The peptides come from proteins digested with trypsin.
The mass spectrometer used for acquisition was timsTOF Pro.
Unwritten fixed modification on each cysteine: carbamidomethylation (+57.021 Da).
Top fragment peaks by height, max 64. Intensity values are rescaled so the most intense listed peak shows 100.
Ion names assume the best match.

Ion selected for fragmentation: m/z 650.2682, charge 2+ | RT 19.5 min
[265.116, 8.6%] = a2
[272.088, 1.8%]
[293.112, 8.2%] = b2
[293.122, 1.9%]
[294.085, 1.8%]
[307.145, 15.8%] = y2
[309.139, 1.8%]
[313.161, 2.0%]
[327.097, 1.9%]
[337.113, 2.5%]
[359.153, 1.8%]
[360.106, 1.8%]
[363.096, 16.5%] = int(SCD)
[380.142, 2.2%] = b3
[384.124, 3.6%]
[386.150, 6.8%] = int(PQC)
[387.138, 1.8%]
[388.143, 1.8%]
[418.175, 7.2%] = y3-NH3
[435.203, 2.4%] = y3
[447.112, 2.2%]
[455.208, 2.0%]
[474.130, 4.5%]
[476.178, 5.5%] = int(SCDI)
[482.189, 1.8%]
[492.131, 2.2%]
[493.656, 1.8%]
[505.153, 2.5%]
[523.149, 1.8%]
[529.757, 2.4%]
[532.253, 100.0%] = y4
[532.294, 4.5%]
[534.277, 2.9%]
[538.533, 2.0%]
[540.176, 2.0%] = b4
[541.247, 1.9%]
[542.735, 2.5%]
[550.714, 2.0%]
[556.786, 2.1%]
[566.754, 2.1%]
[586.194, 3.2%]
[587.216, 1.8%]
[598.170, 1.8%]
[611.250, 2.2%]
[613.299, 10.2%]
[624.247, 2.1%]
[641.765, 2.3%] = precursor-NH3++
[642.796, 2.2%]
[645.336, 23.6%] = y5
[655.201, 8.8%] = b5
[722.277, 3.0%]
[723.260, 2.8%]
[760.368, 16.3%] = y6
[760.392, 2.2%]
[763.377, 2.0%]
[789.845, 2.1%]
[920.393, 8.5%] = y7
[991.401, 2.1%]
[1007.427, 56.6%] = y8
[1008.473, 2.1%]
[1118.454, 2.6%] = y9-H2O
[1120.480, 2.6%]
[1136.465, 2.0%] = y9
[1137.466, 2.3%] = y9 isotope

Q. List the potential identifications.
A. YESCDIPQCK
Confidence in the match: 99%

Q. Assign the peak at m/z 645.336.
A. m/z: 645.336 | Ion: y5 | Description: the last 5 residues (IPQCK), charge 1+

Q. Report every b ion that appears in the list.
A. b2, b3, b4 and b5.

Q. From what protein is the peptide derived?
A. Hepatocyte growth factor-like protein isoform X1 (LOC113050208, A0A6P6K8R4, Carassius auratus), residues 179 to 188 (other genes whose proteins hold it: 47).

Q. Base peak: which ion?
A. Peak at m/z 532.253, assigned y4: the last 4 residues (PQCK), charge 1+.